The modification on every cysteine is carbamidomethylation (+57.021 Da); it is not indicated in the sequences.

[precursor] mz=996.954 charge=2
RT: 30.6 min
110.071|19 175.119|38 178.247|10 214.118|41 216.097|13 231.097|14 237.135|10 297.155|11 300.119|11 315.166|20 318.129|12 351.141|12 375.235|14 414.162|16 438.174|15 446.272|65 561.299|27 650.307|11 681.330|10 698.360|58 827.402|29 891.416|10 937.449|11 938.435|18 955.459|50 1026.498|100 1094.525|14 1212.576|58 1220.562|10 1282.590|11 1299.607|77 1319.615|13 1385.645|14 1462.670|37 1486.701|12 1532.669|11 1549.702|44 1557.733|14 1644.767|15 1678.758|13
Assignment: VNTESYSWAQEHDASLR (99%)
Mods: none; Formula: C85H125N25O31; Calculated monoisotopic mass: 1991.8973 Da; Explained intensity: 83%; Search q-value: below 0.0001; Measured neutral mass: 1991.893 Da; Order taken from the database: V1-N2, S15-L16
What each peak is:
110.071 → immonium H
175.119 → y1
214.118 → b2
216.097 → int(NT)
231.097 → int(TE)
297.155 → b3-18
300.119 → int(TES-18)
315.166 → b3
318.129 → int(TES)
375.235 → y3
446.272 → y4
561.299 → y5
650.307 → y11^2
681.330 → y6-17
698.360 → y6
827.402 → y7
937.449 → y8-18
938.435 → y8-17
955.459 → y8
1026.498 → y9
1212.576 → y10
1282.590 → y11-17
1299.607 → y11
1462.670 → y12
1532.669 → y13-17
1549.702 → y13
1678.758 → y14

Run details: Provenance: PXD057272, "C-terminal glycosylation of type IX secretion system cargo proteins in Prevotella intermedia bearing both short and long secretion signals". Derived from Prevotella intermedia ATCC 25611 = DSM 20706. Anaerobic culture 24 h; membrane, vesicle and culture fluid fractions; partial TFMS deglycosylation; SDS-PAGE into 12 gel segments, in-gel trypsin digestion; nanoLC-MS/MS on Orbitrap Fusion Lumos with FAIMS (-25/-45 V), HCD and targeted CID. The sample: strain: ATCC 25611; medium: brain-heart infusion and tryptic soy broth with hemin, vitamin K and cysteine; time: 24 h growth. The enzyme used for digestion was trypsin. What were the spectra measured on? Orbitrap Fusion Lumos.